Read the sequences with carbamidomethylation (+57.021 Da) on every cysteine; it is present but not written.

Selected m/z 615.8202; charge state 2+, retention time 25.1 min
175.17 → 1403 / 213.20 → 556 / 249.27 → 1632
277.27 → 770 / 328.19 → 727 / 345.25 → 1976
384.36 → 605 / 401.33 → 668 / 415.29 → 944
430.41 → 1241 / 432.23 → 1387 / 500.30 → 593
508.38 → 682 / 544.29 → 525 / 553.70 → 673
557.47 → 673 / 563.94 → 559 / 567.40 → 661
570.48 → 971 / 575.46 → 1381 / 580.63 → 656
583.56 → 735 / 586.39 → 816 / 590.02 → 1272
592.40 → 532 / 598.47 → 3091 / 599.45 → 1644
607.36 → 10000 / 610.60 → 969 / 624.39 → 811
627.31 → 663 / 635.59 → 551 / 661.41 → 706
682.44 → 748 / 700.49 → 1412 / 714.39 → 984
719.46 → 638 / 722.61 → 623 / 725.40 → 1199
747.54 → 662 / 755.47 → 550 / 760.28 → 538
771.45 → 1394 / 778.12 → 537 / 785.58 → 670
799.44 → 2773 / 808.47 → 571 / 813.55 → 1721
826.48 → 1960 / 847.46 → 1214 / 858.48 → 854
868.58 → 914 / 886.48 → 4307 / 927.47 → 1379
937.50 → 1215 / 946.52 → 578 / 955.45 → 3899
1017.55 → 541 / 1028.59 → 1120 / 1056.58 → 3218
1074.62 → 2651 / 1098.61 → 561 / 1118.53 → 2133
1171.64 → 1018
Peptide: RGAVWGSVNER
Probability: 0.99
Next best: -
Molecular formula: C52H83N19O16
Monoisotopic mass: 1229.6265 Da
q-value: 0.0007
Residues the ladder does not order: none
Fragment assignments: 175.17: y1 | 384.36: b4 | 401.33: y3-NH3 | 415.29: y7-H2O++ | 570.48: b5 | 586.39: y5-H2O | 627.31: b6 | 661.41: y6 | 714.39: b7 | 785.58: a8 | 813.55: b8 | 847.46: y7 | 927.47: b9 | 946.52: y8 | 1017.55: y9 | 1028.59: a10 | 1056.58: b10 | 1074.62: y10

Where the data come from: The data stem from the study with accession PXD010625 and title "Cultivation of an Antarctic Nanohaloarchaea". Sample conditions: run type: fraction series; organism: Candidatus Nanohaloarchaeum antarcticus with Halorubrum lacusprofundi (enrichment co-culture); material: cells (whole cell protein extract); extract: SDS-PAGE gel slice, in-gel trypsin digest; fraction: gel slice 52-95 kDa. The protease here was trypsin. Acquisition was done on Orbitrap Fusion Lumos. Low-resolution MS/MS; allow 0.5 m/z on fragment masses.